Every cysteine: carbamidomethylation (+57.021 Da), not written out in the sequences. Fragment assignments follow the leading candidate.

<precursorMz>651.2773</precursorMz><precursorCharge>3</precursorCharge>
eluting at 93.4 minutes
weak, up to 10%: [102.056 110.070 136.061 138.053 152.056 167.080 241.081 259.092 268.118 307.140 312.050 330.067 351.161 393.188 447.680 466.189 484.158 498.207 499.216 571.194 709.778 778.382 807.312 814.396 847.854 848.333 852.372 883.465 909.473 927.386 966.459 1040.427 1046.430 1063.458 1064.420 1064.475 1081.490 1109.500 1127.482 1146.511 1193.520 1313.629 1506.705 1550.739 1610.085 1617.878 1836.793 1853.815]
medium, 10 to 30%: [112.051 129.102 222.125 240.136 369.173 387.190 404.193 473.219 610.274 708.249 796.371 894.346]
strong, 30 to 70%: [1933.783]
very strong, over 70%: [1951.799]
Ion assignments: 102.056 [a1] | 110.070 [H immonium] | 129.102 [y1-H2O] | 240.136 [b2-H2O] | 241.081 [internal EE-H2O] | 259.092 [internal EE] | 307.140 [y2] | 369.173 [b3-H2O] | 387.190 [b3] | 404.193 [y3] | 447.680 [y7^2] | 473.219 [y4-H3PO4] | 571.194 [y4] | 610.274 [y5-H3PO4] | 708.249 [y5] | 796.371 [y7-H3PO4] | 807.312 [y6] | 847.854 [y14^2] | 894.346 [y7] | 909.473 [y8-H3PO4] | 927.386 [b8-H2O] | 1046.430 [y9-H2O] | 1064.475 [y9] | 1081.490 [y10-H3PO4] | 1127.482 [b10-H2O] | 1951.799 [precursor]
Interpretation: EKEEEQDGLSVHS[Phospho]PCK, probability 99%
Elemental formula: C76H123N22O34PS | Theoretical neutral mass: 1950.8030 Da | Precursor error: +3.6 ppm | Matched intensity: 63% | Bond coverage: 9 of 15 | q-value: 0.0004 | Observed mass: 1950.810 Da

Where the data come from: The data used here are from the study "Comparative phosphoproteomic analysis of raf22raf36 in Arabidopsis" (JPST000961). The sample was prepared from Arabidopsis thaliana. Digestion was done with trypsin. The instrument used was TripleTOF 5600.